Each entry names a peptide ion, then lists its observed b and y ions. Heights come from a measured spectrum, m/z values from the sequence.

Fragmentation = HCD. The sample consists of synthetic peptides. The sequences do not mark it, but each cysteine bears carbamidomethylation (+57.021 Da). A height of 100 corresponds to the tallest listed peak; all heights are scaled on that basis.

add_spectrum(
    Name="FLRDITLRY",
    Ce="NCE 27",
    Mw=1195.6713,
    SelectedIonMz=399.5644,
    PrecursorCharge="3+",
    mz=[182.081,261.160,266.648,276.661,338.182,373.713,417.261,451.266,468.767,508.306,525.309,532.288,552.314,645.372,665.398,746.420,780.425],
    intensity=[1.0,2.0,19.0,3.0,7.0,2.0,1.0,34.0,35.0,2.0,100.0,26.0,43.0,10.0,3.0,2.0,2.0],
    annotation=["y1","b2","b4^2","y4^2","y2","b6^2","b3","y3","y7^2","b8^2","y8^2","b4","y4","b5","y5","b6","y6"]
)

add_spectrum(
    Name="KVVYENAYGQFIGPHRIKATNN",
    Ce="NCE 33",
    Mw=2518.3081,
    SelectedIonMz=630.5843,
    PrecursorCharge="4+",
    mz=[133.061,228.171,247.104,310.176,327.239,348.151,367.198,402.716,419.188,490.302,525.794,547.283,554.305,610.847,619.345,658.351,660.367,684.381,733.388,748.410,776.921,804.425,858.452,893.971,967.488,1050.580,1107.602],
    intensity=[96.3,11.1,22.2,3.7,29.6,11.1,11.1,11.1,11.1,18.5,22.2,11.1,77.8,66.6,33.3,7.4,7.4,70.3,44.4,22.2,100.0,77.8,33.3,3.7,7.4,7.4,14.8],
    annotation=["y1","b2","y2","b5^2","b3","y3","b6^2","b7^2","y4","b4","y9^2","y5","y10^2","y11^2","b5","b17^3","y6","y12^2","b6","y13^2","y14^2","b7","y15^2","y16^2","b8","y9","y10"]
)

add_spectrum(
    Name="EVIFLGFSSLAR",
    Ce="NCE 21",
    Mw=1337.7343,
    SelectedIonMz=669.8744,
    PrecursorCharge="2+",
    mz=[175.119,229.118,246.156,342.202,359.240,425.743,446.272,489.271,499.277,533.304,555.819,602.355,659.376,680.373,737.394,806.445,850.478,893.477,997.547,1110.631],
    intensity=[2.0,28.0,4.0,25.0,3.0,1.0,8.0,26.0,8.0,17.0,19.0,21.0,5.0,17.0,100.0,3.0,34.0,2.0,35.0,14.0],
    annotation=["y1","b2","y2","b3","y3","y8^2","y4","b4","y9^2","y5","y10^2","b5","b6","y6","y7","b7","y8","b8","y9","y10"]
)

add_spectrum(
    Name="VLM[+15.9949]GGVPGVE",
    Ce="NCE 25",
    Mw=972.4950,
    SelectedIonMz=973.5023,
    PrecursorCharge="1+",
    mz=[247.129,360.195,401.203,474.238,500.271,573.307,614.314,670.359,727.381,761.350,826.449],
    intensity=[2.0,4.0,100.0,20.0,4.0,65.0,3.0,3.0,4.0,2.0,16.0],
    annotation=["y2","b3","y4","b5","y5","b6","y7","b7","b8","y8","b9"]
)

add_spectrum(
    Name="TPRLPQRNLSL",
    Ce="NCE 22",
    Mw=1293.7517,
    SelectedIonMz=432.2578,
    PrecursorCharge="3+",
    mz=[132.102,219.134,347.206,414.240,425.256,468.293,482.278,538.820,548.833,582.336,597.359,602.362],
    intensity=[18.0,12.0,1.0,2.0,2.0,2.0,7.0,46.0,5.0,100.0,25.0,2.0],
    annotation=["y1","y2","b6^2","y7^2","b7^2","b4","b8^2","b9^2","y9^2","b10^2","y10^2","y5"]
)

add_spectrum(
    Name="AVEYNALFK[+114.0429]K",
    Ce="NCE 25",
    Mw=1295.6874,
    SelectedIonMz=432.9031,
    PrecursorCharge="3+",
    mz=[147.113,171.113,268.663,300.155,325.205,360.724,389.251,417.745,463.219,499.277,536.319,563.798,577.262,613.332,648.299,649.403,720.440,834.483,997.547],
    intensity=[8.0,33.0,4.0,7.0,3.0,2.0,23.0,2.0,2.0,10.0,100.0,10.0,14.0,1.0,21.0,39.0,22.0,25.0,3.0],
    annotation=["y1","b2","y3^2","b3","y4^2","y5^2","y2","y6^2","b4","y7^2","y3","y8^2","b5","y9^2","b6","y4","y5","y6","y7"]
)

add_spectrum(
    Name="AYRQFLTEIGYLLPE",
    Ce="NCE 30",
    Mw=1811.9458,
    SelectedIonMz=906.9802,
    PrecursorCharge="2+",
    mz=[148.060,245.113,358.197,505.259,561.801,590.311,671.843,779.420,880.468,1009.510,1122.594,1179.616,1342.679,1455.763,1568.847],
    intensity=[1.0,100.0,8.0,2.0,2.0,7.0,3.0,2.0,1.0,5.0,3.0,8.0,7.0,7.0,12.0],
    annotation=["y1","y2","y3","b8^2","b9^2","b10^2","b11^2","b6","b7","b8","b9","b10","b11","b12","b13"]
)

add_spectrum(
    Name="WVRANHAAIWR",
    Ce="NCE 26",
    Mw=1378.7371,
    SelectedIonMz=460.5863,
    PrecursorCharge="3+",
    mz=[175.119,361.198,377.211,382.701,418.220,453.738,474.282,510.280,513.293,545.319,547.802,597.336,616.357,627.336,764.395],
    intensity=[10.0,14.0,10.0,86.0,58.0,20.0,25.0,7.0,17.0,100.0,13.0,18.0,56.0,23.0,11.0],
    annotation=["y1","y2","y6^2","b6^2","b7^2","b8^2","y3","b9^2","b4","y4","y9^2","y10^2","y5","b5","b6"]
)

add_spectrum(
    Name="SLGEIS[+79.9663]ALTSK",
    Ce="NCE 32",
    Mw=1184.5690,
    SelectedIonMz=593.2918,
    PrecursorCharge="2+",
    mz=[147.113,201.123,234.145,258.145,335.193,387.187,400.202,448.277,519.314,686.312,799.396,985.460,1039.471],
    intensity=[33.0,100.0,29.0,36.0,54.0,24.0,12.0,22.0,16.0,28.0,10.0,86.0,6.0],
    annotation=["y1","b2","y2","b3","y3","b4","y7^2","y4","y5","y6","y7","y9","b10"]
)

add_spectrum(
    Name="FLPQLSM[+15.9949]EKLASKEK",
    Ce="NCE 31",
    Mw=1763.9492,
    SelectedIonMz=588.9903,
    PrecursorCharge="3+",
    mz=[147.113,261.160,276.155,338.205,404.250,491.282,540.292,562.320,583.808,640.350,675.404,704.379,752.906,803.499,1166.609,1279.693],
    intensity=[6.5,19.5,6.5,1.3,2.6,6.5,2.6,9.1,7.8,23.4,9.1,14.3,100.0,2.6,3.9,2.6],
    annotation=["y1","b2","y2","y6^2","y3","y4","y9^2","y5","y10^2","y11^2","y6","y12^2","y13^2","y7","y10","y11"]
)

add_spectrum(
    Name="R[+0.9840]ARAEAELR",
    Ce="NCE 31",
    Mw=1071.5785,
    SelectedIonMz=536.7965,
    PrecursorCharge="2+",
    mz=[175.119,288.203,417.246,656.347,688.362,785.390,898.474],
    intensity=[15.0,100.0,4.0,3.0,1.0,48.0,4.0],
    annotation=["y1","y2","y3","b6","y6","b7","b8"]
)